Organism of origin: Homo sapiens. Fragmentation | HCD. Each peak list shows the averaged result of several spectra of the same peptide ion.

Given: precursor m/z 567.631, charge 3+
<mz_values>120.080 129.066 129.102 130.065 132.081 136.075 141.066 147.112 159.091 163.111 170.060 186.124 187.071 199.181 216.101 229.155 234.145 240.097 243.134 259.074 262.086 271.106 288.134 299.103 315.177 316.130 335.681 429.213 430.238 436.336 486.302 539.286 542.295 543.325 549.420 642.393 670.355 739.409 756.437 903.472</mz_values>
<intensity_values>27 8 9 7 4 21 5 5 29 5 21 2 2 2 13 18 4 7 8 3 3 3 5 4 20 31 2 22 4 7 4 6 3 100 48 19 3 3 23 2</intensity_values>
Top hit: WELLQQM[Oxidation]NVGTRPI (99%)
Mods: oxidation on M7; Calculated monoisotopic mass: 1699.8716 Da; Explained intensity: 57%; Protein: Keratin, type II cytoskeletal 2 epidermal (KRT2, P35908); Position in protein: 210-223; Order not shown by the fragments: W1-E2, T11-R12, P13-I14
Ion assignments:
229.155  y2
486.302  y4
543.325  y5
642.393  y6
756.437  y7
903.472  y8
316.130  b2
429.213  b3
542.295  b4
670.355  b5
739.409  y7-NH3
288.134  a2
243.134  internal EL
262.086  internal M[Oxidation]N
315.177  internal GTR
159.091  immonium W